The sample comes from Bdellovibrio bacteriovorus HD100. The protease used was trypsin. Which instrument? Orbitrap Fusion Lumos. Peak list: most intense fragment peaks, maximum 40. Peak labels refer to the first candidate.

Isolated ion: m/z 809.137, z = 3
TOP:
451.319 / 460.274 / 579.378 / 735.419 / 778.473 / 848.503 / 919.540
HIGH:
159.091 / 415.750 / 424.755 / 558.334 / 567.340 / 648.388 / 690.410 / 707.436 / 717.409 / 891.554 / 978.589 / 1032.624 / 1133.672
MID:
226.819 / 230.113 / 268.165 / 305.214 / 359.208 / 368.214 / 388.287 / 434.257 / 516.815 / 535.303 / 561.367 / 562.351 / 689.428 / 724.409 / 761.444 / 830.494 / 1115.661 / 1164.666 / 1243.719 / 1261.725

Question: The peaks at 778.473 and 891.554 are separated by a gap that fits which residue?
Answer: A difference of 113.081 is observed; it matches leucine or isoleucine (L/I), residue mass 113.084.

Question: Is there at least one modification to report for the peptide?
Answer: Yes. What should be reported: a TMTpro tag on the N-terminus and a TMTpro tag on K16.

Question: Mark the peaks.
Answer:
451.32	y1
579.38	y2
707.44	y3
778.47	y4
891.55	y5
978.59	y6
1164.67	y7
434.26	b1
535.30	b2
648.39	b3
735.42	b4
848.50	b5
919.54	b6
1032.62	b7
1133.67	b8
1261.73	b9
561.37	y2-H2O
562.35	y2-NH3
689.43	y3-H2O
690.41	y3-NH3
761.44	y4-NH3
717.41	b4-H2O
830.49	b5-H2O
1115.66	b8-H2O
1243.72	b9-H2O
230.11	internal TQ
159.09	Imm-W
305.21	cleaved tag

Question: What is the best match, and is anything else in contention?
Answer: (tmtpro)-ETLSLALTQWSLAQQK(tmtpro), firm

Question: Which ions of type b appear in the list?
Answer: b1, b2, b3, b4, b5, b6, b7, b8 and b9.

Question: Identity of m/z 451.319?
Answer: m/z 451.319: y1, the last residue (K), charge 1+.